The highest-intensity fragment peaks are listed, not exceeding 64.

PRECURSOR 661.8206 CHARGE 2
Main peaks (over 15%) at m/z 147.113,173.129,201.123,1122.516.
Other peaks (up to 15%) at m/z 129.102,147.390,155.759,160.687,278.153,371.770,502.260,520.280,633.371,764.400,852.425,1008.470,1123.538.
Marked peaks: [(147.113, "y1"), (278.153, "y2"), (520.280, "y4"), (633.371, "y5"), (764.400, "y6"), (1008.470, "y8"), (1122.516, "y9"), (201.123, "b2"), (129.102, "y1-18"), (173.129, "a2")]
Leading candidate: SLNDEMLELMK
Est. probability: 0.99
PTMs: none | Chemical formula: C55H95N13O20S2 | Intensity explained: 82% | Bonds covered: 7 of 10 | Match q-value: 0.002 | Organism: Trichoplusia ni | Specificity: one end was not made by the enzyme

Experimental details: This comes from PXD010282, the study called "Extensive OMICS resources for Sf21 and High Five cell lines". Organisms in this study: Spodoptera frugiperda and Trichoplusia ni. Sample conditions: strain: High Five; material: cells; extract: tryptic peptides, high pH reversed-phase prefractionated; method: MaxQuant Andromeda peak list, HCD FTMS. Digested with trypsin. Charge deconvolution was applied to those fragments whose charge was readable.